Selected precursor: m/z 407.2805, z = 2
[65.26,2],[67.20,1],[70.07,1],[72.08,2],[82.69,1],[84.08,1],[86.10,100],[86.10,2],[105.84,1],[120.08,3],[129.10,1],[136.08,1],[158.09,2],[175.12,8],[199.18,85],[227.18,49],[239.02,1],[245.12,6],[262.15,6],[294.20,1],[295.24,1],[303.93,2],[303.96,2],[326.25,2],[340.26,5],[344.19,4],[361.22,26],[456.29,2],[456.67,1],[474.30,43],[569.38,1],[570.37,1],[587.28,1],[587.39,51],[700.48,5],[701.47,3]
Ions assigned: immonium V (72.08); immonium L/I (86.10); y1-NH3 (158.09); y1 (175.12); a2 (199.18); b2 (227.18); y2-NH3 (245.12); y2 (262.15); y5 2+ (294.20); int ILV (326.25); b3 (340.26); y3-NH3 (344.19); y3 (361.22); y4-H2O (456.29); y4 (474.30); y5-H2O (569.38); y5-NH3 (570.37); y5 (587.39); y6 (700.48)
Peptide: LLILVSR
Chance of being right: 98%
Formula: C38H72N10O9
Error: -2.4 ppm
Matched intensity: 94%
Bond coverage: 6 of 6
Order taken from the database: none

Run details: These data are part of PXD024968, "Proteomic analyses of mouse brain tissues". The sample was sourced from Mus musculus. Cleaved with trypsin. Spectra were acquired by HCD fragmentation; the instrument was Q Exactive HF.